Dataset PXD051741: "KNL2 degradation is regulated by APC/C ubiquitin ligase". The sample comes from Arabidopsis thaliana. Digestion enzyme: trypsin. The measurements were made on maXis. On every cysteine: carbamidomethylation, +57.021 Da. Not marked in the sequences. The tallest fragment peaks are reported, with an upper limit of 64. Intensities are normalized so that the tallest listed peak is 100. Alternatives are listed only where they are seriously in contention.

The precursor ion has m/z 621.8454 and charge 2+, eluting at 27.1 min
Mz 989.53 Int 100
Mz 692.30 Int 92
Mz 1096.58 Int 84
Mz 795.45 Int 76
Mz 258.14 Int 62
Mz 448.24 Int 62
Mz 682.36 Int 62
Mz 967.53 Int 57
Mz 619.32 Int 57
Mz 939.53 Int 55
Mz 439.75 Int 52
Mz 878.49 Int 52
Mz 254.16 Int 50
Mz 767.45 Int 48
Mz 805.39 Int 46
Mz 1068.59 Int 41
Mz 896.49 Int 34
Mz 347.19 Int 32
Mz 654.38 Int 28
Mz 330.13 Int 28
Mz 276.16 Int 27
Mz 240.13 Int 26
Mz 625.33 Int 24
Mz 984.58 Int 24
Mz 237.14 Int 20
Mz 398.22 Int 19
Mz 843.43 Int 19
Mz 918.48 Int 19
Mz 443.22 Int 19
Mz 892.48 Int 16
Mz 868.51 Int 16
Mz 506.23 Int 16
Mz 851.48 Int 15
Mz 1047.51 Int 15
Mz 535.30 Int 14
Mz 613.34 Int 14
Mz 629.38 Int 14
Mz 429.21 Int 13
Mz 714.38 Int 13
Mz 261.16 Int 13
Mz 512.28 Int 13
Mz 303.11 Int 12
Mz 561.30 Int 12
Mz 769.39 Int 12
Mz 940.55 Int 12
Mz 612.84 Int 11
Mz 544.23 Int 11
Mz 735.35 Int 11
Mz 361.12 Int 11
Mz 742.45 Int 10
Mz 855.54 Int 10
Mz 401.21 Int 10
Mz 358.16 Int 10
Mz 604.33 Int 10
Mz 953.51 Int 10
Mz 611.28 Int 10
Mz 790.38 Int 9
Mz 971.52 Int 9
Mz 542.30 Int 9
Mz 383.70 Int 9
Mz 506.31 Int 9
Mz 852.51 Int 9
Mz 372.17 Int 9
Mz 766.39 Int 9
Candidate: PRPPSFLTAEK, near certain, 99%
PTMs: none; Formula: C57H91N15O16; Calculated mass: 1241.6768 Da; Mass error: -0.5 ppm; Share of listed intensity explained: 63%; Bonds covered: 8 of 10; Measured neutral mass: 1241.676 Da; Order taken from the database: P1-R2, P4-S5
Peak assignments:
Mz 989.53 Int 100 (y9)
Mz 692.30 Int 92 (unknown)
Mz 1096.58 Int 84 (b10)
Mz 795.45 Int 76 (b7)
Mz 258.14 Int 62 (y2-H2O)
Mz 448.24 Int 62 (y4)
Mz 682.36 Int 62 (b6)
Mz 967.53 Int 57 (b9)
Mz 619.32 Int 57 (unknown)
Mz 939.53 Int 55 (a9)
Mz 439.75 Int 52 (b8-H2O++)
Mz 878.49 Int 52 (b8-H2O)
Mz 254.16 Int 50 (b2)
Mz 767.45 Int 48 (a7)
Mz 805.39 Int 46 (unknown)
Mz 1068.59 Int 41 (a10)
Mz 896.49 Int 34 (b8)
Mz 347.19 Int 32 (y3)
Mz 654.38 Int 28 (a6)
Mz 330.13 Int 28 (unknown)
Mz 276.16 Int 27 (y2)
Mz 240.13 Int 26 (unknown)
Mz 625.33 Int 24 (unknown)
Mz 984.58 Int 24 (unknown)
Mz 237.14 Int 20 (b2-NH3)
Mz 398.22 Int 19 (b7++)
Mz 843.43 Int 19 (unknown)
Mz 918.48 Int 19 (unknown)
Mz 443.22 Int 19 (unknown)
Mz 892.48 Int 16 (y8)
Mz 868.51 Int 16 (a8)
Mz 506.23 Int 16 (unknown)
Mz 851.48 Int 15 (unknown)
Mz 1047.51 Int 15 (unknown)
Mz 535.30 Int 14 (b5)
Mz 613.34 Int 14 (precursor-NH3++)
Mz 629.38 Int 14 (unknown)
Mz 429.21 Int 13 (int PPSF)
Mz 714.38 Int 13 (unknown)
Mz 261.16 Int 13 (int FL)
Mz 512.28 Int 13 (unknown)
Mz 303.11 Int 12 (unknown)
Mz 561.30 Int 12 (unknown)
Mz 769.39 Int 12 (unknown)
Mz 940.55 Int 12 (unknown)
Mz 612.84 Int 11 (precursor-H2O++)
Mz 544.23 Int 11 (unknown)
Mz 735.35 Int 11 (unknown)
Mz 361.12 Int 11 (unknown)
Mz 742.45 Int 10 (unknown)
Mz 855.54 Int 10 (unknown)
Mz 401.21 Int 10 (unknown)
Mz 358.16 Int 10 (unknown)
Mz 604.33 Int 10 (unknown)
Mz 953.51 Int 10 (unknown)
Mz 611.28 Int 10 (unknown)
Mz 790.38 Int 9 (unknown)
Mz 971.52 Int 9 (y9-H2O)
Mz 542.30 Int 9 (int PPSFL)
Mz 383.70 Int 9 (unknown)
Mz 506.31 Int 9 (unknown)
Mz 852.51 Int 9 (unknown)
Mz 372.17 Int 9 (unknown)
Mz 766.39 Int 9 (unknown)